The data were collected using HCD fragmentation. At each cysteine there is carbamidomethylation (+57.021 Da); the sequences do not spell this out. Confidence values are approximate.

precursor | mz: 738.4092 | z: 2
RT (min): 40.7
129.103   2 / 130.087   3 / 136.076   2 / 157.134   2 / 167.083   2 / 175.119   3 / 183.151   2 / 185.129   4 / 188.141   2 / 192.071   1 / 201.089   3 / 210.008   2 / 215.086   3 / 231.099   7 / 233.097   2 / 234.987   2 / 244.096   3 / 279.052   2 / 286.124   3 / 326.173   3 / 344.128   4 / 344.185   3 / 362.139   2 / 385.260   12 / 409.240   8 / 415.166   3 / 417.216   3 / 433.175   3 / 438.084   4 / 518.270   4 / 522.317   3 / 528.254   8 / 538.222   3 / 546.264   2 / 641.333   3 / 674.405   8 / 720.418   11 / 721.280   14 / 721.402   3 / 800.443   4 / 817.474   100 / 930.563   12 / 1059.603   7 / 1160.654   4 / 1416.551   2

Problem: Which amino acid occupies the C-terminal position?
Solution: Arginine (R).

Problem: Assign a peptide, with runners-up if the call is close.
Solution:
1) IAMTELPPTHPIR (99%)

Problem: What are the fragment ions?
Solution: {"175.119": "y1", "385.260": "y3", "522.317": "y4", "720.418": "y6", "817.474": "y7", "409.240": "y7^2+", "930.563": "y8", "1059.603": "y9", "1160.654": "y10", "185.129": "b2", "417.216": "b4", "546.264": "b5", "800.443": "y7-NH3", "528.254": "b5-H2O", "641.333": "b6-H2O", "157.134": "a2", "518.270": "a5", "215.086": "int MT-H2O", "231.099": "int TE", "233.097": "int MT", "326.173": "int TEL-H2O", "344.128": "int MTE-H2O", "344.185": "int TEL", "362.139": "int MTE", "433.175": "int AMTE"}

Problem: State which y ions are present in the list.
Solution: y1, y3, y4, y6, y7, y8, y9 and y10.

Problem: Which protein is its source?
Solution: 14-3-3 protein epsilon (YWHAE, P62258), residues 158 to 170.